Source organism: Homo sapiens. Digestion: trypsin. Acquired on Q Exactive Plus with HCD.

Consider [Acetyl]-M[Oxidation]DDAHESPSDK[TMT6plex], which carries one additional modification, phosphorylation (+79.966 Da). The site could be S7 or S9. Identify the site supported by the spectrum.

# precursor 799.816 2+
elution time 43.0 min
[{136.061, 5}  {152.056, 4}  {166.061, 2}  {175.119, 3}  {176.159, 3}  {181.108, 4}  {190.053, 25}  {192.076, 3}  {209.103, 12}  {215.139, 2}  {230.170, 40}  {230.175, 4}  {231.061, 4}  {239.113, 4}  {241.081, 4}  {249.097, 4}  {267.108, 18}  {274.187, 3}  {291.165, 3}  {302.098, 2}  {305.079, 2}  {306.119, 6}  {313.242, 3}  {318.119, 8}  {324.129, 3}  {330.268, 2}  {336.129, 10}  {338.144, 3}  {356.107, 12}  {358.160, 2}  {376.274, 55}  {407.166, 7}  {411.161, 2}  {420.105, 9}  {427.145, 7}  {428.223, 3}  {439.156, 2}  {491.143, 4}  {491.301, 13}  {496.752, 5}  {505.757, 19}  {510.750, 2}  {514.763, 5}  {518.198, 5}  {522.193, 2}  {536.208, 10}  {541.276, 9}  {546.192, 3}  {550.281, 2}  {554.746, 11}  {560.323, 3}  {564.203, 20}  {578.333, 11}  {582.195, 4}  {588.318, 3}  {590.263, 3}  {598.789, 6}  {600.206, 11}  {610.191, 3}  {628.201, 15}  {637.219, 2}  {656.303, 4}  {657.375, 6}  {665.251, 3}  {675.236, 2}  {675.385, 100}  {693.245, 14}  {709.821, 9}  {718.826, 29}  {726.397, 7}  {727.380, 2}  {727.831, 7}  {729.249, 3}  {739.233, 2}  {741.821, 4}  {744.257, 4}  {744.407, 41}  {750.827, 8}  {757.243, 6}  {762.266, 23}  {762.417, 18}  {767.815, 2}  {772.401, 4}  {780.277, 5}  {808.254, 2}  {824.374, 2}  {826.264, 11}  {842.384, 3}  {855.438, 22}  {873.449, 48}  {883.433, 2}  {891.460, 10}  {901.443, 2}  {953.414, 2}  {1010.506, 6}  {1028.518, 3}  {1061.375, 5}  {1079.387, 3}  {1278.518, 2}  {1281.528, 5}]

The observation of y3 at 578.333 and y4 at 675.385 is consistent with S7 and inconsistent with S9. The modification resides on S7; written in full, [Acetyl]-M[Oxidation]DDAHES[Phospho]PSDK[TMT6plex].

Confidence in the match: confident
Peaks accounted for:
y1 +K[TMT6plex]	376.274
y2 +D	491.301
y3 +S	578.333
y4 +P	675.385
y5 +S[Phospho]	842.384
y7(2+) +HE	554.746
y8(2+) +A	590.263
b1 +[Acetyl]-M[Oxidation]	190.053
b2 +D	305.079
b3 +D	420.105
b4 +A	491.143
b5 +H	628.201
b6 +E	757.243
y3-H2O	560.323
y4-H2O	657.375
y5-H3PO4	744.407
y5-H2O	824.374
y6-H3PO4	873.449
y6-H2O	953.414
y7-H3PO4	1010.506
y7-H3PO4(2+)	505.757
y8-H3PO4(2+)	541.276
y9-H3PO4(2+)	598.789
y10-H3PO4(2+)	656.303
b2-CH4SO	241.081
b3-CH4SO	356.107
b4-CH4SO	427.145
b5-CH4SO	564.203
b5-H2O	610.191
b6-CH4SO	693.245
b6-H2O	739.233
b7-H3PO4	826.264
a5	600.206
a6	729.249
parent-H3PO4(2+)	750.827
parent-CH4SO(2+)	767.815
internal AH-CO	181.108
internal AH	209.103
internal DD	231.061
internal HE-CO	239.113
internal HE-H2O	249.097
internal HE	267.108
internal DDA	302.098
internal DAH	324.129
internal AHE	338.144
internal DDAH	439.156
intact tag	230.170